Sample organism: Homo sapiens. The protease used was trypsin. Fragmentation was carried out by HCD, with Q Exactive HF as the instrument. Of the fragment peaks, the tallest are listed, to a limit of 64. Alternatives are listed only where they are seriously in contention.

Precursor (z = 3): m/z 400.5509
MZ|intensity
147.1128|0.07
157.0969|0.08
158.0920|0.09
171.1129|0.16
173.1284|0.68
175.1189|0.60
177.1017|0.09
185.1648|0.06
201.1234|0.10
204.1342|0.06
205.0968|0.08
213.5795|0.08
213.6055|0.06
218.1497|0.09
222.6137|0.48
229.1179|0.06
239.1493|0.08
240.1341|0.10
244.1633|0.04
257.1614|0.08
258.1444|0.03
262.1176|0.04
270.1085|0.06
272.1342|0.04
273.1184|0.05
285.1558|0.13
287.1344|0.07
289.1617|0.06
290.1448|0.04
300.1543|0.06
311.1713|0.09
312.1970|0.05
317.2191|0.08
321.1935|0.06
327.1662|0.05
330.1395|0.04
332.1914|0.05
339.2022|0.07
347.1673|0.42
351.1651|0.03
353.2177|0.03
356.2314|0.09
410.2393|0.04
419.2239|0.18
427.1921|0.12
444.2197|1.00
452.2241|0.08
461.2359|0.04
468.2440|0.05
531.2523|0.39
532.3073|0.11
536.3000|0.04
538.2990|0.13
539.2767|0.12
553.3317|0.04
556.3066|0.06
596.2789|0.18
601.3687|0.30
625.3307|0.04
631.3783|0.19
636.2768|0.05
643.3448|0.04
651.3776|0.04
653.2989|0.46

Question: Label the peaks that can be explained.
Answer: y1 +R at 175.12, y2 +D at 290.14, y3 +G at 347.17, y4 +P at 444.22, y4++ at 222.61, y5 +S at 531.25, b2 +QK at 257.16, b3 +V at 356.23, b5 +EA at 556.31, y1-NH3 at 158.09, y2-H2O at 272.13, y2-NH3 at 273.12, y3-NH3 at 330.14, y4-NH3 at 427.19, y4-H2O++ at 213.61, b2-H2O at 239.15, b2-NH3 at 240.13, b3-NH3 at 339.20, b4-NH3 at 468.24, b5-H2O at 538.30, b5-NH3 at 539.28, b6-H2O at 651.38, int(LS-CO) at 173.13, int(LS) at 201.12, int(VE) at 229.12, int(PGD) at 270.11, int(VEA) at 300.15

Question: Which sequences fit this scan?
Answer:
1. QKVEALSPGDR (confident, 99%)

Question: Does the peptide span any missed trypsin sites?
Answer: The chain stayed uncut after K2, which makes 1.

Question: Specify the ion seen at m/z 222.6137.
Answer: Assignment for m/z 222.6137: y4++, i.e. the last 4 residues (PGDR), charge 2+.

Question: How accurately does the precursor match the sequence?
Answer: Referenced to the computed m/z of 400.5508, the error is +0.2 ppm.